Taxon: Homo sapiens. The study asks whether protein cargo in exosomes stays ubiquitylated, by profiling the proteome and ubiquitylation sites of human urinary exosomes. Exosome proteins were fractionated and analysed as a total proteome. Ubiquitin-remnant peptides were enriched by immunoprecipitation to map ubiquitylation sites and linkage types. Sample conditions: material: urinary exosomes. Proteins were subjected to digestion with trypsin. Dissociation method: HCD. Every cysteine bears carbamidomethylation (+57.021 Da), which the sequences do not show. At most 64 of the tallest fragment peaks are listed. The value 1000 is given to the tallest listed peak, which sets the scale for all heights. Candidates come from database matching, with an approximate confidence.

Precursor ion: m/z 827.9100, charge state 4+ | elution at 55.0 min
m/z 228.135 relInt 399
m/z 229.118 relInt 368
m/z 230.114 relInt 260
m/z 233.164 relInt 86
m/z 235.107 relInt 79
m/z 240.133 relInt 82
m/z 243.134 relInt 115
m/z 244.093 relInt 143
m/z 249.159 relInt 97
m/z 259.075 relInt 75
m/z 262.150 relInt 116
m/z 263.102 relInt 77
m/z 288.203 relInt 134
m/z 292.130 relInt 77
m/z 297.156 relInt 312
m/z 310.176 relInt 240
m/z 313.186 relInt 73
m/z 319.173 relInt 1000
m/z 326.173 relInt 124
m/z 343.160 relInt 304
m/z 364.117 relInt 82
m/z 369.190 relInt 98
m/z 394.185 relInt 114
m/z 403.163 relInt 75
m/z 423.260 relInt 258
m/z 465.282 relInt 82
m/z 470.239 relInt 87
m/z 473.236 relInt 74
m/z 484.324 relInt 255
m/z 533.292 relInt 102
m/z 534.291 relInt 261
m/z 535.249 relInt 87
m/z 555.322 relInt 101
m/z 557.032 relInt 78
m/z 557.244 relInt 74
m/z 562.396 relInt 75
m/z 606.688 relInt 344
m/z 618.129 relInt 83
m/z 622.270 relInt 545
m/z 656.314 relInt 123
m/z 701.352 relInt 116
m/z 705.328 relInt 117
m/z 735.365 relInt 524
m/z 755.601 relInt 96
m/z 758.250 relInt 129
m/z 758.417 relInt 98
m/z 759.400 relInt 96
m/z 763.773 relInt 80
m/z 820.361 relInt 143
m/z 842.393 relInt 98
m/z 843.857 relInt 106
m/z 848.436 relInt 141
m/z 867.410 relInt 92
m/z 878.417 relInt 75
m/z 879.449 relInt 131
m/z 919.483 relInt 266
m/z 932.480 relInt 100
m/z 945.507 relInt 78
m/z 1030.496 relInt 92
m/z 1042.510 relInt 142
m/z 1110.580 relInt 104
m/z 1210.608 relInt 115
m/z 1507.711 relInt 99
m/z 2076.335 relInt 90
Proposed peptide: VTWVNAHAYPAQWTLGSNTYQAILSTDGSR as its M+1 isotope
Estimated confidence: very likely
Calculated mass: 3306.6058 Da | Matched intensity: 37% | Cleavages seen: 10 of 29 | Protein: Mucin-4 (MUC4, Q99102) | Position in protein: 4451-4480 | Taxon: Homo sapiens | Precursor neutral mass: 3307.611 Da (M+1 peak) | Residues whose order the peaks leave open: V1-A8, P10-A11, Q12-Q21, T26-D27, S29-R30
Labelled peaks:
m/z 228.135 relInt 399 id ?
m/z 229.118 relInt 368 id ?
m/z 230.114 relInt 260 id ?
m/z 233.164 relInt 86 id ?
m/z 235.107 relInt 79 id ?
m/z 240.133 relInt 82 id ?
m/z 243.134 relInt 115 id ?
m/z 244.093 relInt 143 id ?
m/z 249.159 relInt 97 id ?
m/z 259.075 relInt 75 id ?
m/z 262.150 relInt 116 id y2
m/z 263.102 relInt 77 id ?
m/z 288.203 relInt 134 id ?
m/z 292.130 relInt 77 id ?
m/z 297.156 relInt 312 id int. PAQ
m/z 310.176 relInt 240 id ?
m/z 313.186 relInt 73 id int. QAI
m/z 319.173 relInt 1000 id y3
m/z 326.173 relInt 124 id ?
m/z 343.160 relInt 304 id ?
m/z 364.117 relInt 82 id ?
m/z 369.190 relInt 98 id b3-H2O
m/z 394.185 relInt 114 id int. NAHA
m/z 403.163 relInt 75 id ?
m/z 423.260 relInt 258 id ?
m/z 465.282 relInt 82 id ?
m/z 470.239 relInt 87 id ?
m/z 473.236 relInt 74 id ?
m/z 484.324 relInt 255 id ?
m/z 533.292 relInt 102 id ?
m/z 534.291 relInt 261 id ?
m/z 535.249 relInt 87 id y5
m/z 555.322 relInt 101 id ?
m/z 557.032 relInt 78 id ?
m/z 557.244 relInt 74 id ?
m/z 562.396 relInt 75 id ?
m/z 606.688 relInt 344 id ?
m/z 618.129 relInt 83 id ?
m/z 622.270 relInt 545 id y6
m/z 656.314 relInt 123 id ?
m/z 701.352 relInt 116 id ?
m/z 705.328 relInt 117 id ?
m/z 735.365 relInt 524 id y7
m/z 755.601 relInt 96 id ?
m/z 758.250 relInt 129 id ?
m/z 758.417 relInt 98 id ?
m/z 759.400 relInt 96 id ?
m/z 763.773 relInt 80 id ?
m/z 820.361 relInt 143 id ?
m/z 842.393 relInt 98 id ?
m/z 843.857 relInt 106 id ?
m/z 848.436 relInt 141 id y8
m/z 867.410 relInt 92 id ?
m/z 878.417 relInt 75 id ?
m/z 879.449 relInt 131 id b8
m/z 919.483 relInt 266 id y9
m/z 932.480 relInt 100 id ?
m/z 945.507 relInt 78 id ?
m/z 1030.496 relInt 92 id ?
m/z 1042.510 relInt 142 id b9
m/z 1110.580 relInt 104 id ?
m/z 1210.608 relInt 115 id b11
m/z 1507.711 relInt 99 id b13-NH3
m/z 2076.335 relInt 90 id ?